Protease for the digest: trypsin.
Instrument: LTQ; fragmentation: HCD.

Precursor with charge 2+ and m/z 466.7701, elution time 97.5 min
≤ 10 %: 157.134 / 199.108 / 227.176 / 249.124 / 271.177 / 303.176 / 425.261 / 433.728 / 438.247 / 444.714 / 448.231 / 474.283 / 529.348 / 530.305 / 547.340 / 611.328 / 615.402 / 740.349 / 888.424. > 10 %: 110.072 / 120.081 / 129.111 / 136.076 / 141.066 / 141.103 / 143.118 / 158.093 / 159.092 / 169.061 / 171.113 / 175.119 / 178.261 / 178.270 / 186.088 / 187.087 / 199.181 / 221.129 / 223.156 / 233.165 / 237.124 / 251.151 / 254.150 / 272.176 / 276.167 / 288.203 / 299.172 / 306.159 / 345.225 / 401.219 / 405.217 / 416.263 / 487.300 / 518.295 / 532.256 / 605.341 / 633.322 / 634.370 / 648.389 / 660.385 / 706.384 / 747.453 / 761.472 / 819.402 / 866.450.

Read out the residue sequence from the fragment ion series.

The precursor's neutral mass is 931.526 Da, given m/z 466.7701 and charge 2+.

y ions in order from the C-terminus, measured from water plus a proton (19.018):
y1 175.119: +156.101 = R
y2 288.203: +113.084 = L/I
y3 345.225: +57.022 = G
y4 416.263: +71.038 = A
y5 487.300: +71.037 = A
y6 634.370: +147.070 = F
y7 747.453: +113.083 = L/I
Delta mass, final y ion to intact peptide (MH+): 185.08 = possibly A + N, or G + Q

b ladder, read from the N-terminal end, beginning with a proton (1.007):
b2 186.088: +185.081 = possibly A + N, or G + Q
b3 299.172: +113.084 = L/I

The steps fix [185.081 Da]LFAAGLR, where a mass stands for residues that they leave open. L = Leu or Ile.

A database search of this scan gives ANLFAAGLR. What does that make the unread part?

AN weighs 185.080, for the gap of 185.081.
The whole peptide comes to 931.524 Da, against 931.526 measured.

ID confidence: secure
Fragment matches: imm F 120.08; a2 158.09; b2-17 169.06; y1 175.12; b2 186.09; a3 271.18; y2 288.20; b3 299.17; y3 345.23; y4 416.26; y5 487.30; y6 634.37; y7 747.45